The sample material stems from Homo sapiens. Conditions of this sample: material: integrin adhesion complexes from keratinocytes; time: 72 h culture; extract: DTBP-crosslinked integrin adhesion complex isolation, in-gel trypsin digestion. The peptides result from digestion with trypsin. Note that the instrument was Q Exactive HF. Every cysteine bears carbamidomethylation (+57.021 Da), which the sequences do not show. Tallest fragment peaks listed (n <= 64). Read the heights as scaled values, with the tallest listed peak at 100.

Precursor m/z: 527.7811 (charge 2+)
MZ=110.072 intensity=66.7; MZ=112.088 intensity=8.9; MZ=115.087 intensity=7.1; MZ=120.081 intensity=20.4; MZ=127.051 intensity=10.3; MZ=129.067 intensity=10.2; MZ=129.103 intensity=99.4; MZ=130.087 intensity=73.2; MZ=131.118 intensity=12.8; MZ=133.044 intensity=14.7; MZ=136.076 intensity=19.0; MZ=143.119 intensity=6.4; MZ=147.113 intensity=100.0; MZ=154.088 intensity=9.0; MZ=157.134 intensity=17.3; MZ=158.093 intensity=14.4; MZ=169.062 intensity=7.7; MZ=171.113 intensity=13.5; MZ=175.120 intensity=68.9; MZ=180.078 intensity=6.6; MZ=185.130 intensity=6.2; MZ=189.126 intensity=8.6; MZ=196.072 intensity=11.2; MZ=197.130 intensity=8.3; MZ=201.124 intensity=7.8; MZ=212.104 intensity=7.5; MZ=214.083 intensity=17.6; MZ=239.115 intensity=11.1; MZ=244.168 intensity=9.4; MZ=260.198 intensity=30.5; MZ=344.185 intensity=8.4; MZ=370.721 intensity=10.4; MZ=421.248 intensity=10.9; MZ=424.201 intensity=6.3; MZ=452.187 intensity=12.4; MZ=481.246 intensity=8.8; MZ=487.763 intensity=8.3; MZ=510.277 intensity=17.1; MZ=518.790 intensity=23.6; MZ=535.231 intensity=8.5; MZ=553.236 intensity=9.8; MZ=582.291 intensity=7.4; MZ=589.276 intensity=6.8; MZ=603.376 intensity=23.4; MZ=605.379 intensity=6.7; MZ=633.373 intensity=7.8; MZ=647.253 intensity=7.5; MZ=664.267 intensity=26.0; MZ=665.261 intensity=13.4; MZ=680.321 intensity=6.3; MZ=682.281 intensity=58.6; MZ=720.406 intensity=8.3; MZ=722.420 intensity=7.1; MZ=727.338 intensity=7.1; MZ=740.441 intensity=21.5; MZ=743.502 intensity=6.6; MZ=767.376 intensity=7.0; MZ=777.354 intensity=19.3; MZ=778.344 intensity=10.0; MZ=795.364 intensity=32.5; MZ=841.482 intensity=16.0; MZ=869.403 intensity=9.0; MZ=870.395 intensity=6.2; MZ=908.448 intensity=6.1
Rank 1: (+42.01)-GNTHTEILK
Certainty: 90%
PTMs: acetylation on the N-terminus; Molecular formula: C45H75N13O16; Precursor error: +2.1 ppm; Cleavages seen: 7 of 8; From protein: Alpha-1-antiproteinase (SERPINA1, P34955); Location: 92-100; Species: Bos taurus; Neutral mass: 1053.548 Da; Order not shown by the fragments: G1-N2
Peak assignments: H immonium at 110.072, y1-H2O at 129.103, y1-NH3 at 130.087, y1 at 147.113, b2-H2O at 196.072, b2 at 214.083, int. TH at 239.115, y2 at 260.198, int. TEI at 344.185, y6^2+ at 370.721, y7^2+ at 421.248, b4 at 452.187, b5-H2O at 535.231, b5 at 553.236, y5 at 603.376, b6-H2O at 664.267, b6-NH3 at 665.261, b6 at 682.281, y6-H2O at 722.420, y6 at 740.441, a7 at 767.376, b7-H2O at 777.354, b7-NH3 at 778.344, b7 at 795.364, y7 at 841.482, b8 at 908.448